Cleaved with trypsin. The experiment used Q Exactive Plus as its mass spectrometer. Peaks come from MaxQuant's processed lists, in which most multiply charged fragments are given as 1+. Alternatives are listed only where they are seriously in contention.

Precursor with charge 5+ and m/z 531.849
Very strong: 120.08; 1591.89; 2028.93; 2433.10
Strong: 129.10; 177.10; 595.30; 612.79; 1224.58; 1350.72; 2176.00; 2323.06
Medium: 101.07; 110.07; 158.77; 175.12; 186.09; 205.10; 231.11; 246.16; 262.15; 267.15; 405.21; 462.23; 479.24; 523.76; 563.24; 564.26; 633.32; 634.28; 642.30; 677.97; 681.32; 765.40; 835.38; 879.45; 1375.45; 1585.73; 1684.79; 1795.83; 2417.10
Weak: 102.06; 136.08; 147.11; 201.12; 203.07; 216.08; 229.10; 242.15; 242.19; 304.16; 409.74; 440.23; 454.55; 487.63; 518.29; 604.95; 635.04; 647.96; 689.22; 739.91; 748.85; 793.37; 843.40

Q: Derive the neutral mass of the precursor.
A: Neutral mass: 2654.209 Da; formula: (m/z − 1.00728) × 5.

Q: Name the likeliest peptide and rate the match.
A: GFQFFSEQVSHHPPISAC[+57.0215]HAESR (prob. 99%)

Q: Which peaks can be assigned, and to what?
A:
* 101.07 = imm(Q)
* 102.06 = imm(E)
* 110.07 = imm(H)
* 120.08 = imm(F)
* 175.12 = y1+
* 177.10 = a2+
* 201.12 = IS internal
* 205.10 = b2+
* 262.15 = y2+
* 454.55 = y12+++
* 462.23 = y4+
* 564.26 = y10++
* 612.79 = y11++
* 647.96 = y17+++
* 681.32 = y12++
* 793.37 = y14++
* 1224.58 = y11+
* 1585.73 = y14+
* 1684.79 = y15+
* 1795.83 = y16-NH3+
* 2028.93 = y18+
* 2176.00 = y19+
* 2323.06 = y20+
* 2433.10 = y21-H2O+

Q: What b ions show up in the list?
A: b2.

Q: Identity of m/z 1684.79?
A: That peak, m/z 1684.79, is y15+: the last 15 residues (VSHHPPISACHAESR), charge 1+.